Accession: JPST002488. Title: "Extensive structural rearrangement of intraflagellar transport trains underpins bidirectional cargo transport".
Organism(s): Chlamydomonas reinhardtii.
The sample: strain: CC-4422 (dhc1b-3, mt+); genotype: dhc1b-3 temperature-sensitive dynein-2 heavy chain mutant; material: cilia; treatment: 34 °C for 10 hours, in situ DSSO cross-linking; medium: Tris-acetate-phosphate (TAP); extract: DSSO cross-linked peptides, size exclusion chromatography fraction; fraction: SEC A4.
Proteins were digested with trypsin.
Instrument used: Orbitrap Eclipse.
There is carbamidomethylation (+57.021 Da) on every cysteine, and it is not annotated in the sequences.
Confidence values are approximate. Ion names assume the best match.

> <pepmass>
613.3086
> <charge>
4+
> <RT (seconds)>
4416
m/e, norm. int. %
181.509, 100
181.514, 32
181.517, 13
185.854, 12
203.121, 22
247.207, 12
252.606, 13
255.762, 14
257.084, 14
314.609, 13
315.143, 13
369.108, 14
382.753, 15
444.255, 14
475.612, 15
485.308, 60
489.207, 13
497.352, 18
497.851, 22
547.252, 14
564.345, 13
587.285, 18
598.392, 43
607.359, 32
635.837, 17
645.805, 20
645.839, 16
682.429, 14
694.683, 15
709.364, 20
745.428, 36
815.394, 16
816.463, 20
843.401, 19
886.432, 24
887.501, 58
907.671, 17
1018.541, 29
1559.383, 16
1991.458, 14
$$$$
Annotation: 485.31: y4, 598.39: y5 +L, 745.43: y6 +M[+15.9949], 816.46: y7 +A, 887.50: y8 +A, 444.26: y8^2, 1018.54: y9 +M, 709.36: y13^2, 587.29: b6, 815.39: b8 +LD, 886.43: b9 +A, 203.12: a2
Peptide call: VMGLGELDAFEQAAMAAM[+15.9949]LPQLK, 0.90
Modifications: oxidation on M18
Monoisotopic mass: 2449.2055 Da
Precursor mass error: -0.1 ppm
Matched intensity: 40%
Backbone bonds with an ion: 10 of 22
Taxon: Chlamydomonas reinhardtii